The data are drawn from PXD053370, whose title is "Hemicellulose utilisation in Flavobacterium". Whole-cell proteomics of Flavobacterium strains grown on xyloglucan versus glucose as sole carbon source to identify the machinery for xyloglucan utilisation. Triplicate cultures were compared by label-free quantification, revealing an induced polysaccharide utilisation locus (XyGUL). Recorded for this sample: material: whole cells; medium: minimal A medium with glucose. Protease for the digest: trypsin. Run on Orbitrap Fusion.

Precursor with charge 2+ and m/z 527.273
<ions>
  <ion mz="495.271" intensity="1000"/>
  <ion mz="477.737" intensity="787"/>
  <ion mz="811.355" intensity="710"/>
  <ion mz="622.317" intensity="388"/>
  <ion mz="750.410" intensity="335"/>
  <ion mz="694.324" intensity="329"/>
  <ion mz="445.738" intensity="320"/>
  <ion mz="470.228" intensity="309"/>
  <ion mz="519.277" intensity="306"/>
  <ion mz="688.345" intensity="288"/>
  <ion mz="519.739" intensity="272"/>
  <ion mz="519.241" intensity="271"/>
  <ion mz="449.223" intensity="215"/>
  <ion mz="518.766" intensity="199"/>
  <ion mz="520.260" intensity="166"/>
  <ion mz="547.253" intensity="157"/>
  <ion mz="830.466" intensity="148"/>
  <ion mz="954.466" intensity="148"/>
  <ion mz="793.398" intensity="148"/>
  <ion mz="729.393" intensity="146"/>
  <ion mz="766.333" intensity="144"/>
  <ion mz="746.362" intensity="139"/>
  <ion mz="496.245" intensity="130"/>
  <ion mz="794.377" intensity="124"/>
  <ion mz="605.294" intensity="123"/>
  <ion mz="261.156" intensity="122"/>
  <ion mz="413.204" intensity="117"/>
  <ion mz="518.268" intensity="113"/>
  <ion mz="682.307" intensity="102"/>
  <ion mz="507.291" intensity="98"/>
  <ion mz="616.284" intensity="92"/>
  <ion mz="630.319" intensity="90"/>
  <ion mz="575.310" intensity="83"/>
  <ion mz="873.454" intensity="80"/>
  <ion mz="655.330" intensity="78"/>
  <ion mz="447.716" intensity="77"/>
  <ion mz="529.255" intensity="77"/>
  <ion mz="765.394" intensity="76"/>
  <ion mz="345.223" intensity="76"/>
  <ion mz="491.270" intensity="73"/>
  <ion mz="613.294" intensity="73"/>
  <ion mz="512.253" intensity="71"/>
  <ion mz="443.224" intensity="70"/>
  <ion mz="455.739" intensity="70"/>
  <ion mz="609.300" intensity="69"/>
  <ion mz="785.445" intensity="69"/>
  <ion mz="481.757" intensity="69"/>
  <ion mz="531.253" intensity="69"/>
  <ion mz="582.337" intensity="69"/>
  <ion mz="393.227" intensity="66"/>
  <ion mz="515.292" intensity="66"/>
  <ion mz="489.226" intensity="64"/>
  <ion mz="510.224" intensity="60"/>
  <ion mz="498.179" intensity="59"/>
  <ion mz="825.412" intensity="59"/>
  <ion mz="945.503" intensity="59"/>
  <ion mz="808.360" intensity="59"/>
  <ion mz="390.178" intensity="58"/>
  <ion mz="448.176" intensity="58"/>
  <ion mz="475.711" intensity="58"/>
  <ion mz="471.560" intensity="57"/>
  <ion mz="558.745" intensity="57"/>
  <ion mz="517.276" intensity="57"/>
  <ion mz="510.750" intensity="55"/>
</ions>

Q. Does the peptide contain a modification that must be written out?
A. Yes. Modification list: oxidation on M3.

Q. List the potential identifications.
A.
#1 VGM(+15.99)KDFVNK, 99%

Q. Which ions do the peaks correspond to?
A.
y2: 261.156
y8-CH4SO^2: 445.738
y7^2: 449.223
y8^2: 477.737
precursor-CH4SO^2: 495.271
y4: 507.291
precursor-H2O^2: 518.268
precursor-NH3^2: 518.766
b5: 547.253
y5-NH3: 605.294
y5: 622.317
b6-CH4SO: 630.319
b6: 694.324
b7-CH4SO: 729.393
y6: 750.410
a7: 765.394
b7: 793.398
y8: 954.466

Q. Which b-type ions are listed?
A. b5, b6 and b7.

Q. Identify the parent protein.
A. Cell division transport system ATP-binding protein (SAMN02927916_1665, A0ABY0LKF8, Flavobacterium anhuiense), residues 151 to 159 (other genes whose proteins hold it: 2).

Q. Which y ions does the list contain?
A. y2, y4, y5, y6, y7 and y8.

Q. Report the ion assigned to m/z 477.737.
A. Peak at m/z 477.737, assigned y8^2: the last 8 residues (GMKDFVNK), charge 2+.